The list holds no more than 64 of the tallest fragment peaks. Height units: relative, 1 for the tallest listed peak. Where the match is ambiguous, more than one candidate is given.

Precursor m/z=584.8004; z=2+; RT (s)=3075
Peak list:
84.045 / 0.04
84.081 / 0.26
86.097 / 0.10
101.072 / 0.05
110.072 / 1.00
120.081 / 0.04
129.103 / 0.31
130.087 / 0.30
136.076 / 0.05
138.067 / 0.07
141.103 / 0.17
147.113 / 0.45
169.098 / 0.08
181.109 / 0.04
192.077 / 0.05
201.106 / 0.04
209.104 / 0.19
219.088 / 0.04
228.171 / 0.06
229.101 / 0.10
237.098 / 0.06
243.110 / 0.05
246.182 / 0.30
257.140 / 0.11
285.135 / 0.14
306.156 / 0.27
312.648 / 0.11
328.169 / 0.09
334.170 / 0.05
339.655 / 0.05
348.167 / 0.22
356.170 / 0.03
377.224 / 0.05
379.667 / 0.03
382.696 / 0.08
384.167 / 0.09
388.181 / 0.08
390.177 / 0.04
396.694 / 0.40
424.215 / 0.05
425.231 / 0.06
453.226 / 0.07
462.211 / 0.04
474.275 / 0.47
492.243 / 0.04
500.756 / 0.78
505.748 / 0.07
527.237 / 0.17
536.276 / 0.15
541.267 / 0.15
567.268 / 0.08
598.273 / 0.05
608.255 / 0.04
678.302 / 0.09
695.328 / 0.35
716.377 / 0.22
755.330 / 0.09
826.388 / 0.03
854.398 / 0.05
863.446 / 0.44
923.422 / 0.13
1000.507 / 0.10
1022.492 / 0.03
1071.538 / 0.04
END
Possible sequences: {"PAHFNQPMVK": 0.99}
Modifications: none; Molecular formula: C53H81N15O13S; Calculated mass: 1167.5859 Da; Error: +0.3 ppm; Source protein: Putative nitroreductase family protein (PBR_1659, D8DVQ1); Taxon: Segatella baroniae; Cleavage: one end was not made by the enzyme
Assignments: 84.045 (immonium Q-NH3); 84.081 (immonium K-NH3); 101.072 (immonium Q); 110.072 (immonium H); 120.081 (immonium F); 129.103 (y(1)-H2O); 130.087 (y(1)-NH3); 141.103 (a(2)); 147.113 (y(1)); 169.098 (b(2)); 181.109 (internal-AH-CO); 201.106 (internal-PM-CO); 209.104 (internal-AH); 228.171 (y(2)-H2O); 229.101 (internal-PM); 243.110 (internal-NQ); 246.182 (y(2)); 257.140 (internal-HF-CO); 285.135 (internal-HF); 306.156 (b(3)); 328.169 (internal-PMV); 339.655 (b(6)-NH3++); 348.167 (b(6)++); 356.170 (internal-AHF); 377.224 (y(3)); 388.181 (b(7)-NH3++); 390.177 (internal-FNQ); 396.694 (b(7)++); 425.231 (a(4)); 453.226 (b(4)); 462.211 (b(8)++); 474.275 (y(4)); 492.243 (y(8)-NH3++); 500.756 (y(8)++); 527.237 (internal-HFNQ); 536.276 (y(9)++); 567.268 (b(5)); 678.302 (b(6)-NH3); 695.328 (b(6)); 716.377 (y(6)); 863.446 (y(7)); 923.422 (b(8)); 1000.507 (y(8)); 1022.492 (b(9)); 1071.538 (y(9))

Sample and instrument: Taxonomy: Segatella baroniae B14. Conditions of this sample: strain: B14; material: cells; medium: M2-B. Peptides were produced with trypsin as the protease. Peptides were fragmented with HCD and the spectra were recorded on Q Exactive HF.